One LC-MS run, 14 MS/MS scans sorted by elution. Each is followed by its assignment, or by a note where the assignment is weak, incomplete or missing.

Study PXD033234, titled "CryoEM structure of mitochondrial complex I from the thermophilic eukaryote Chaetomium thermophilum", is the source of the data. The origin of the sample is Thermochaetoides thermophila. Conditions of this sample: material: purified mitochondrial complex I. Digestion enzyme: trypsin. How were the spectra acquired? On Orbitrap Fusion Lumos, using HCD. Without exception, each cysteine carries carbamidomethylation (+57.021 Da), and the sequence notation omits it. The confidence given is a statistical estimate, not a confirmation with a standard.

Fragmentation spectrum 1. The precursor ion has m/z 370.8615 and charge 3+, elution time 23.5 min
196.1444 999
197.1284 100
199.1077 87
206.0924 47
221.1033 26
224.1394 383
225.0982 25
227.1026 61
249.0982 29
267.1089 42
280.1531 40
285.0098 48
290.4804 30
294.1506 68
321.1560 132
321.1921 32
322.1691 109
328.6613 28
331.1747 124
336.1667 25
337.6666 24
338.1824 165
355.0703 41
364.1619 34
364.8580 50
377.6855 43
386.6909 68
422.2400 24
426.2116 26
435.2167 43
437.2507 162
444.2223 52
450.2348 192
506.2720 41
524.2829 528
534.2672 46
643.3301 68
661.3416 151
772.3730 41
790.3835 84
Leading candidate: no peptide assigned

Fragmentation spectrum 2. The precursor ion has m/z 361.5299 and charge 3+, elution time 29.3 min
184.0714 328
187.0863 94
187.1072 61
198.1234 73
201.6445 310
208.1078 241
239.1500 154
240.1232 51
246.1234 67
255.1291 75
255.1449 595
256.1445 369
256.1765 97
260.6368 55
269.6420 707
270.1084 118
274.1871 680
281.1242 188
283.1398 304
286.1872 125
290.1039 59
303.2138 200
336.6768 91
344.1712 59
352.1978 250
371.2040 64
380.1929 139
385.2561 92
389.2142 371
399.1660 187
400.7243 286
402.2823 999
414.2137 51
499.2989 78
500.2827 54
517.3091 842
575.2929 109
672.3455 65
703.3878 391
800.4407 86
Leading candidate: GS[-18.0106]GVPWDVRK, 85%
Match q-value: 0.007 | Species: Chaetomium thermophilum
Labelled peaks:
mz,ion
303.2138,y2 +RK
402.2823,y3 +V
201.6445,y3++
517.3091,y4 +D
703.3878,y5 +W
352.1978,y5++
800.4407,y6 +P
400.7243,y6++
184.0714,b3 +GS[-18.0106]G
283.1398,b4 +V
380.1929,b5 +P
286.1872,y2-NH3
385.2561,y3-NH3
499.2989,y4-H2O
500.2827,y4-NH3
255.1449,a4
256.1765,internal VR
371.2040,internal DVR
399.1660,internal PWD

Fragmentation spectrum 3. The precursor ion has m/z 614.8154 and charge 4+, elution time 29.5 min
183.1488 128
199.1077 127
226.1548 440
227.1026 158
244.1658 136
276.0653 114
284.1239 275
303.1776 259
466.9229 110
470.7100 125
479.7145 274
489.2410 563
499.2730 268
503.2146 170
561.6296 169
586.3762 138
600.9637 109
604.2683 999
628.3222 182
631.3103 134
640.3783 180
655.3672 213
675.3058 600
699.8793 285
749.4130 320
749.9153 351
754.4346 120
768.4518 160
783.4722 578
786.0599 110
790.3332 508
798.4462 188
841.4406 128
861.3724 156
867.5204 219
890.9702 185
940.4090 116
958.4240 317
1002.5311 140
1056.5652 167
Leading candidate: VPIAHHVIKPEFEPADAN[+0.9840]GEQR picked at isotope +1, 85%
Species: Chaetomium thermophilum
Labelled peaks:
mz,ion
303.1776,y2 +QR
489.2410,y4 +GE
604.2683,y5 +N[+0.9840]
675.3058,y6 +A
790.3332,y7 +D
861.3724,y8 +A
958.4240,y9 +P
479.7145,y9++
600.9637,y16+++
786.0599,y21+++
655.3672,b6
754.4346,b7 +V
867.5204,b8 +I
749.4130,b13++
890.9702,b16++ +PAD
940.4090,y9-H2O
470.7100,y9-H2O++
199.1077,internal PE-CO
226.1548,internal KP
227.1026,internal PE
284.1239,internal PAD
503.2146,internal PEFE
749.9153,b13++ 13C

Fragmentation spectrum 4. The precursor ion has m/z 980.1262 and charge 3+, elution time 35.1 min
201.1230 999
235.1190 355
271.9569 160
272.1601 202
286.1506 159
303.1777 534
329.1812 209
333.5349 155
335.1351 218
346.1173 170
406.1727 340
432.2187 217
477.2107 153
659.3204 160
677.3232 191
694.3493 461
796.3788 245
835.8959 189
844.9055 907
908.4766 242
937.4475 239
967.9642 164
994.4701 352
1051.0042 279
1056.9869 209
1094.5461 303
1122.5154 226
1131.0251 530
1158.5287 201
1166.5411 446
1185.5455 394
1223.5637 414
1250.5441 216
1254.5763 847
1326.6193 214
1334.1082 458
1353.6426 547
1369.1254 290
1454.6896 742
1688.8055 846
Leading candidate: TVAGYNACINANPHTVCGETIYVEQR picked at isotope +1, 99%
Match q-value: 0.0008 | Species: Chaetomium thermophilum
Labelled peaks:
mz,ion
303.1777,y2 +QR
432.2187,y3 +E
694.3493,y5 +YV
908.4766,y7 +TI
1094.5461,y9 +GE
1254.5763,y10 +C
1353.6426,y11 +V
1454.6896,y12 +T
796.3788,y13++ +H
1688.8055,y14 +P
844.9055,y14++
937.4475,y16++ +AN
994.4701,y17++ +N
1051.0042,y18++ +I
1131.0251,y19++ +C
1166.5411,y20++ +A
1223.5637,y21++ +N
1369.1254,y24++ +AGY
201.1230,b2 +TV
272.1601,b3 +A
329.1812,b4 +G
677.3232,b7 +YNA
1122.5154,b21++
286.1506,y2-NH3
835.8959,y14-H2O++
659.3204,b7-H2O
235.1190,internal PH
335.1351,internal GYN
346.1173,internal NAC
406.1727,internal AGYN

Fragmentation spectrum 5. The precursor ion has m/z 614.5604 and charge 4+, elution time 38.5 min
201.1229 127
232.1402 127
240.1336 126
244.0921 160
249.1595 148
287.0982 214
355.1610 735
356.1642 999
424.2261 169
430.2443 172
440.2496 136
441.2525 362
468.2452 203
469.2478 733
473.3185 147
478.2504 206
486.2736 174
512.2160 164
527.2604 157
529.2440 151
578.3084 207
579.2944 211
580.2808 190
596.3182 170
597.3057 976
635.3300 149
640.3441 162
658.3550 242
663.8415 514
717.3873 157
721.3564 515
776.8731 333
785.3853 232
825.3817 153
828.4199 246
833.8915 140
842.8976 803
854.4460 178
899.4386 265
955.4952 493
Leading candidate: VGGPFSLIDQN[+0.9840]GNTVTHEDLKGR, 99%
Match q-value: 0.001 | Species: Chaetomium thermophilum
Labelled peaks:
mz,ion
232.1402,y2 +GR
473.3185,y4 +LK
717.3873,y6 +ED
854.4460,y7 +H
955.4952,y8 +T
478.2504,y8++
578.3084,y10++ +TV
635.3300,y11++ +N
663.8415,y12++ +G
721.3564,y13++ +N[+0.9840]
785.3853,y14++ +Q
842.8976,y15++ +D
899.4386,y16++ +I
658.3550,b7
469.2478,y8-H2O++
776.8731,y14-NH3++
833.8915,y15-H2O++
527.2604,b6-H2O
640.3441,b7-H2O
201.1229,internal SL
244.0921,internal DQ
287.0982,internal N[+0.9840]GN

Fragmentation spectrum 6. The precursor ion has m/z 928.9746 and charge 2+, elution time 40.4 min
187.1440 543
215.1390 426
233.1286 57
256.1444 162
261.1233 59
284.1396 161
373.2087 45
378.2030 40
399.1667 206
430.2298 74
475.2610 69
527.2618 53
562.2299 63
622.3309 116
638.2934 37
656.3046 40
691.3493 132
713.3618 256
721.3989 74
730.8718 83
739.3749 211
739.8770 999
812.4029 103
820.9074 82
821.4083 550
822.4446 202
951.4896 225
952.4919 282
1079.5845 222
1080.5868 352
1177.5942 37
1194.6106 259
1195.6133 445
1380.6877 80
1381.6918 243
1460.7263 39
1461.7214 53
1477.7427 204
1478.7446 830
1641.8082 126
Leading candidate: TIYPWDKETVFNSVR picked at isotope +2, 99%
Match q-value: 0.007 | Species: Chaetomium thermophilum
Labelled peaks:
mz,ion
622.3309,y5
721.3989,y6 +V
822.4446,y7 +T
951.4896,y8 +E
1079.5845,y9 +K
1194.6106,y10 +D
1477.7427,y12 +PW
739.3749,y12++
820.9074,y13++ +Y
215.1390,b2 +TI
378.2030,b3 +Y
1380.6877,b11
1177.5942,y10-NH3
1460.7263,y12-NH3
187.1440,a2
399.1667,internal PWD
527.2618,internal PWDK
562.2299,internal YPWD
656.3046,internal PWDKE
739.8770,y12++ 13C
821.4083,y13++ 13C
952.4919,y8 13C
1080.5868,y9 13C
1195.6133,y10 13C
1381.6918,b11 13C
1461.7214,y12-NH3 13C
1478.7446,y12 13C

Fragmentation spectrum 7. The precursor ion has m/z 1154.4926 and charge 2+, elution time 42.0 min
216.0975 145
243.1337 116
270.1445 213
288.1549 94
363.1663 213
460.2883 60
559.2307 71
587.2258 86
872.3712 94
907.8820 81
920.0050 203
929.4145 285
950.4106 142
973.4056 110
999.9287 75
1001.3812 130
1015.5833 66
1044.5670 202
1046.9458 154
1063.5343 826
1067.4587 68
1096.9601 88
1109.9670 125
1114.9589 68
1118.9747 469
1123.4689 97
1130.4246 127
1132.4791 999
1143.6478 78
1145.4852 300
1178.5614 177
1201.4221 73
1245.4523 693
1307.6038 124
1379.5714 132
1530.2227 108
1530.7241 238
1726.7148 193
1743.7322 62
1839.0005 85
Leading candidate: TNFMAPGMEEDRPMGQIAYGA with a sodium ion in place of a proton (+21.982 Da); the site is not settled, 35%
Labelled peaks:
mz,ion
1063.5343,y10
1178.5614,y11 +D
1307.6038,y12 +E
1743.7322,y16
872.3712,y16++
973.4056,y18++ +MA
1046.9458,y19++ +F
216.0975,b2 +TN
363.1663,b3 +F
1001.3812,b9
1130.4246,b10 +E
1245.4523,b11 +D
999.9287,b18++
1109.9670,b20++ +YG
1726.7148,y16-NH3
1145.4852,precursor-H2O++

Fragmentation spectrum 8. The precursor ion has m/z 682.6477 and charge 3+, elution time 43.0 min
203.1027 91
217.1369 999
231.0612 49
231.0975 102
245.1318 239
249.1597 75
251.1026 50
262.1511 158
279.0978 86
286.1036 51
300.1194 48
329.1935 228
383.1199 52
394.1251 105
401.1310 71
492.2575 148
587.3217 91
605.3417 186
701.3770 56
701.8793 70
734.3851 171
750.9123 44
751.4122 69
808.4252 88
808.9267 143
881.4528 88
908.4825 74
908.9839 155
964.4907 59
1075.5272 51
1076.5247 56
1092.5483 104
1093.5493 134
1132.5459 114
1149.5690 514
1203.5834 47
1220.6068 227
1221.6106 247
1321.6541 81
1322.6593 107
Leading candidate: MLYDDSTAGQT[-18.0106]FELYGPR, 90%
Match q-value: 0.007 | Species: Chaetomium thermophilum
Labelled peaks:
mz,ion
329.1935,y3 +GPR
492.2575,y4 +Y
605.3417,y5 +L
734.3851,y6 +E
881.4528,y7 +F
964.4907,y8 +T[-18.0106]
1092.5483,y9 +Q
1149.5690,y10 +G
1220.6068,y11 +A
1321.6541,y12 +T
245.1318,b2 +ML
1075.5272,y9-NH3
1132.5459,y10-NH3
1203.5834,y11-NH3
217.1369,a2
231.0612,internal DD
251.1026,internal YD-CO
279.0978,internal YD
394.1251,internal YDD
1076.5247,y9-NH3 13C
1093.5493,y9 13C
1221.6106,y11 13C
1322.6593,y12 13C

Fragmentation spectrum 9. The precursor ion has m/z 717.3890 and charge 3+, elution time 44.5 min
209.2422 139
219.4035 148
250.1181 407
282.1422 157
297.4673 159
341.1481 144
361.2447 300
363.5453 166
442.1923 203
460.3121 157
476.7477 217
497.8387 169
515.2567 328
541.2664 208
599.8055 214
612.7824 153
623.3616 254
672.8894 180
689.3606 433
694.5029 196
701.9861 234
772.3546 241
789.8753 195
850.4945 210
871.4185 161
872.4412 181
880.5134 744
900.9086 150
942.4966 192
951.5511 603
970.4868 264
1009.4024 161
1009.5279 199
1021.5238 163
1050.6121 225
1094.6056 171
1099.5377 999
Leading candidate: GTSVGRDSPLEVAYGSLVTIK picked at isotope +1, 90%
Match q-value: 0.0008 | Species: Chaetomium thermophilum
Labelled peaks:
mz,ion
361.2447,y3 +TIK
460.3121,y4 +V
880.5134,y8
951.5511,y9 +A
1050.6121,y10 +V
970.4868,b10
1099.5377,b11 +E
599.8055,b12++ +V
476.7477,b10-H2O++
942.4966,a10

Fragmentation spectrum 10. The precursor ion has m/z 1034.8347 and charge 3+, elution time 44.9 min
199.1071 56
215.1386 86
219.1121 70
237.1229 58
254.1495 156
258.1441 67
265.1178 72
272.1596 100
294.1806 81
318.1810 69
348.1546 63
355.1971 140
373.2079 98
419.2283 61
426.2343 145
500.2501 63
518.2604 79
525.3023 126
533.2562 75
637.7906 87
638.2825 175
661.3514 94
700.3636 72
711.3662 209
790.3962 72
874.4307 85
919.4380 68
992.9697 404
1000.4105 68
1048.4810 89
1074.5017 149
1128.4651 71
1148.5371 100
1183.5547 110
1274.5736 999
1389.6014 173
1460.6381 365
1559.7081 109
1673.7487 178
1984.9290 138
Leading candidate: GTLTYTVAFYPTLNVADPEEEEKEEQK picked at isotope +1, 99%
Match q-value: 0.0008 | Species: Chaetomium thermophilum
Labelled peaks:
mz,ion
533.2562,y4
661.3514,y5 +K
790.3962,y6 +E
919.4380,y7 +E
1048.4810,y8 +E
1274.5736,y10 +PE
637.7906,y10++
1389.6014,y11 +D
1460.6381,y12 +A
1559.7081,y13 +V
1673.7487,y14 +N
1984.9290,y17 +PTL
992.9697,y17++
1074.5017,y18++ +Y
1183.5547,y20++ +AF
272.1596,b3 +GTL
373.2079,b4 +T
258.1441,y2-NH3
254.1495,b3-H2O
355.1971,b4-H2O
518.2604,b5-H2O
199.1071,internal PT
215.1386,internal TL
219.1121,internal AF
237.1229,internal TY-CO
265.1178,internal TY
318.1810,internal VAF
419.2283,internal TVAF
426.2343,internal PTLN
525.3023,internal PTLNV

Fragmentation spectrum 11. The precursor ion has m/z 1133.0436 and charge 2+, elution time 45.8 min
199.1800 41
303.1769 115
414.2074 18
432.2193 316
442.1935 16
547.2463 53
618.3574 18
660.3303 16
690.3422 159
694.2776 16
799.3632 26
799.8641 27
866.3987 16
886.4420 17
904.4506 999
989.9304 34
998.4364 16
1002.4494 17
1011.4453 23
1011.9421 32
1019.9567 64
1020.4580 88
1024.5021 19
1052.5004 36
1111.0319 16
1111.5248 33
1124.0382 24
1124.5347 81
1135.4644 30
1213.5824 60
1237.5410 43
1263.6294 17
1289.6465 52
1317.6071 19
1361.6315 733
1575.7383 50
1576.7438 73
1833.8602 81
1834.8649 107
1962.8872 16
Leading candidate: LIPTGADFQSPPDPFIDEGAR plus a sodium ion in place of a proton (+21.982 Da), site not determined, 40%
Labelled peaks:
mz,ion
303.1769,y3 +GAR
432.2193,y4 +E
547.2463,y5 +D
660.3303,y6 +I
904.4506,y8 +PF
1213.5824,y11 +PPD
1575.7383,y14 +FQS
1019.9567,y19++
690.3422,b7
1052.5004,b10 +FQS
1361.6315,b13 +PPD
1833.8602,b17
414.2074,y4-H2O
886.4420,y8-H2O
1002.4494,y9-NH3
1011.4453,y19-NH3++
199.1800,a2
1024.5021,a10
1124.0382,precursor-H2O++
1124.5347,precursor-NH3++
1011.9421,y19-NH3++ 13C
1020.4580,y19++ 13C
1576.7438,y14 13C
1834.8649,b17 13C

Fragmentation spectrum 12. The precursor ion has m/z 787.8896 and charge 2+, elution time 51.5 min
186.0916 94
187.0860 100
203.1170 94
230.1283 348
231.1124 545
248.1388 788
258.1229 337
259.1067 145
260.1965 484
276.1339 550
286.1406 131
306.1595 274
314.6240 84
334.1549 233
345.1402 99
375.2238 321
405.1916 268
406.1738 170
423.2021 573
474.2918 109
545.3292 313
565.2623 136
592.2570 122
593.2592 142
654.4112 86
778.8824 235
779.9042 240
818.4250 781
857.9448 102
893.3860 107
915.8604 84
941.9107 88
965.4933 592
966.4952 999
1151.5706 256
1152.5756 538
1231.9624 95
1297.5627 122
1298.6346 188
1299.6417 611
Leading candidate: QFFWFGTDAVDLK picked at isotope +1, 99%
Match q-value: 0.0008 | Species: Chaetomium thermophilum
Labelled peaks:
mz,ion
260.1965,y2 +LK
375.2238,y3 +D
474.2918,y4 +V
545.3292,y5 +A
818.4250,y8 +GTD
965.4933,y9 +F
1151.5706,y10 +W
1298.6346,y11 +F
276.1339,b2 +QF
423.2021,b3 +F
258.1229,b2-H2O
259.1067,b2-NH3
405.1916,b3-H2O
406.1738,b3-NH3
592.2570,b4-NH3
1297.5627,b11-NH3
248.1388,a2
286.1406,internal DAV
306.1595,internal FW-CO
334.1549,internal FW
345.1402,internal GTDA
593.2592,b4-NH3 13C
966.4952,y9 13C
1152.5756,y10 13C
1299.6417,y11 13C

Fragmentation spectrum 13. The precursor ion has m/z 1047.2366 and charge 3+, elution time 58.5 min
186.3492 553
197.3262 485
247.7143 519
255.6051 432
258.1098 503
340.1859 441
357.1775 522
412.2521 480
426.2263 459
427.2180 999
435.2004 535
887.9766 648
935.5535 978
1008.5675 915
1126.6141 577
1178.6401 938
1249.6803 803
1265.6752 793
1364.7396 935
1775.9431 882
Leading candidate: AEGVPIEGLTIGAGVPSIEVANEYIQTLGLK picked at isotope +1, 60%
Labelled peaks:
mz,ion
935.5535,y8
1178.6401,y10 +NE
1249.6803,y11 +A
887.9766,y16++
258.1098,b3 +AEG
357.1775,b4 +V
1265.6752,b14
1364.7396,b15 +V
340.1859,internal PIE
427.2180,internal PSIE

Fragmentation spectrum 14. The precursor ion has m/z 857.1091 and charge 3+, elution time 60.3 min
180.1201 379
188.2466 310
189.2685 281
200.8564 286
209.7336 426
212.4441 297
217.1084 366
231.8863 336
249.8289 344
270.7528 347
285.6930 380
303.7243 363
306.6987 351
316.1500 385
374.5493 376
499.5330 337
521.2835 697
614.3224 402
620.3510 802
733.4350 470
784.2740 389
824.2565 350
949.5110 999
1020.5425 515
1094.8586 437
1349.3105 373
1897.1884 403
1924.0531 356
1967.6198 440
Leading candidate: TVDFTNLISNLDNTASEIVAFQR picked at isotope +1, 85%
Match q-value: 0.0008 | Species: Chaetomium thermophilum
Labelled peaks:
mz,ion
521.2835,y4
620.3510,y5 +V
733.4350,y6 +I
949.5110,y8 +SE
1020.5425,y9 +A
316.1500,b3 +TVD